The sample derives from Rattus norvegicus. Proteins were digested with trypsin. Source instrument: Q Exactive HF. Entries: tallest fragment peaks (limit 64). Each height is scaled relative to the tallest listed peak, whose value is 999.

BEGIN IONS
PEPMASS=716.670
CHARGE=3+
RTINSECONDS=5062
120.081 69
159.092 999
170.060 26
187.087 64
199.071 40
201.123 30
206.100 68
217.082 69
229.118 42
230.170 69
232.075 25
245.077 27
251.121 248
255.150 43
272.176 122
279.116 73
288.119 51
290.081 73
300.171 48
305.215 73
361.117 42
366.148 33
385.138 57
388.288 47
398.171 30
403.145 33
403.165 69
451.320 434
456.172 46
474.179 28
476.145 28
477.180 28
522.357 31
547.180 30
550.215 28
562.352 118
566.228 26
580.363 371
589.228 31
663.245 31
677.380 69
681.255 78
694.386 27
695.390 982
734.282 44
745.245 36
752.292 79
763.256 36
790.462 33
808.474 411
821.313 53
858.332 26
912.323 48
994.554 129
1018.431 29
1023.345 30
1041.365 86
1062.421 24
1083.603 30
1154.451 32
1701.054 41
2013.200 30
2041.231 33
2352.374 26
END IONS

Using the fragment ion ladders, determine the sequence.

For the precursor at m/z 716.670 in charge state 3+, the neutral mass is 2146.988 Da.

y ladder, read from the C-terminal end, beginning with water plus a proton (19.018):
y1 451.320: +432.302 = K(+304.21)
y2 580.363: +129.043 = E
y3 695.390: +115.027 = D
y4 808.474: +113.084 = L/I
y5 994.554: +186.080 = W
The gap from the last y ion to the whole peptide (MH+) is 1153.44, which corresponds to an unassigned stretch

b series | from N-terminus | start H+ (1.007):
b2 279.116: +278.109 = a gap that may be D + Y, or F + M (this step gives no order)
b3 366.148: +87.032 = S
b5 566.228: +200.080 = a gap that may be A + E (this step gives no order)
b6 681.255: +115.027 = D
b7 752.292: +71.037 = A
b8 912.323: +160.031 = C(+57.02)
b9 1041.365: +129.042 = E
b10 1154.451: +113.086 = L/I

Result: [gap 278.109]S[gap 200.080]DAC(+57.02)ELWLDEK(+304.21), incomplete where a mass is shown. L is written for L/I.

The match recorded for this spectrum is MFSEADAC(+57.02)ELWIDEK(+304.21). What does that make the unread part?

MF accounts for the 278.109 gap (calc. 278.109).
EA accounts for the 200.080 gap (calc. 200.080).
Peptide mass: 2146.988 Da (calculated).

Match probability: 99%
Assigned peaks:
451.320 y1
580.363 y2
695.390 y3
808.474 y4
994.554 y5
279.116 b2
366.148 b3
566.228 b5
681.255 b6
752.292 b7
912.323 b8
1041.365 b9
1154.451 b10
562.352 y2-H2O
677.380 y3-H2O
790.462 y4-H2O
477.180 b4-H2O
663.245 b6-H2O
734.282 b7-H2O
251.121 a2
199.071 int(SE-H2O)
201.123 int(ID-CO)
217.082 int(SE)
229.118 int(ID)
232.075 int(AC(+57.02))
245.077 int(DE)
272.176 int(LW-CO)
288.119 int(SEA)
290.081 int(C(+57.02)E)
300.171 int(LW)
361.117 int(AC(+57.02)E)
403.145 int(SEAD)
403.165 int(C(+57.02)EL)
476.145 int(DAC(+57.02)E)
120.081 Imm-F
159.092 Imm-W
305.215 cleaved tag